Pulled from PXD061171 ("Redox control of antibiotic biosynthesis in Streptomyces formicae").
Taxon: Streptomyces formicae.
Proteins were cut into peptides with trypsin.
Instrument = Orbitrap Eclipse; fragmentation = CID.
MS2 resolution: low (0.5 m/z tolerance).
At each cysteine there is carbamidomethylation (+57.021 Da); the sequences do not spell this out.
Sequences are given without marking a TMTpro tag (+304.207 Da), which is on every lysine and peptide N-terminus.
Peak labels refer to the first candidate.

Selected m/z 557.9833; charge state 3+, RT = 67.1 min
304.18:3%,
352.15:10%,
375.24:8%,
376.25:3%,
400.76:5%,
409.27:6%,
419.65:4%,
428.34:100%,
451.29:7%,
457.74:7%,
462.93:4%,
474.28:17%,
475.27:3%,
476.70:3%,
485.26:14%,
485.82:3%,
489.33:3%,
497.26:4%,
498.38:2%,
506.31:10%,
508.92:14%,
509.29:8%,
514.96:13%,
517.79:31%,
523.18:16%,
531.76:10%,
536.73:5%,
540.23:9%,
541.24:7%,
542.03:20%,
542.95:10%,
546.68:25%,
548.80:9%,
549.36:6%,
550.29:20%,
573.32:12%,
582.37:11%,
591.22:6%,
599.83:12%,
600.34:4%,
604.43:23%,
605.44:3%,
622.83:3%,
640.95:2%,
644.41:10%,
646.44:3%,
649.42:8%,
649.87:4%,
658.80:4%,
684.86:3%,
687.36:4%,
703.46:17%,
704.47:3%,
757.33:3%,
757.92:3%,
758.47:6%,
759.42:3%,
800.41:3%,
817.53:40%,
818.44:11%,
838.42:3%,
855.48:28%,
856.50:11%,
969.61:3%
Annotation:
304.18 → y2 +ER
375.24 → y3 +A
474.28 → y4 +V
573.32 → y5 +V
644.41 → y6 +A
758.47 → y7 +N
855.48 → y8 +P
428.34 → y8²⁺
969.61 → y9 +N
485.26 → y9²⁺
489.33 → b2 +AL
604.43 → b3 +D
703.46 → b4 +V
817.53 → b5 +N
514.96 → b7²⁺ +PN
550.29 → b8²⁺ +A
599.83 → b9²⁺ +V
475.27 → y4 M+1
605.44 → b3 M+1
704.47 → b4 M+1
759.42 → y7 M+1
818.44 → b5 M+1
856.50 → y8 M+1
Top hit: ALDVNPNAVVAER
Match probability: 99%
Mods: only the fixed ones
Formula: C66[13C]7H123N19[15N]2O23
Theoretical neutral mass: 1670.9276 Da
Precursor mass error: +0.3 ppm
Share of listed intensity explained: 55%
Bonds covered: 10 of 12
Protein's organism: Streptomyces formicae
Neutral mass: 1670.928 Da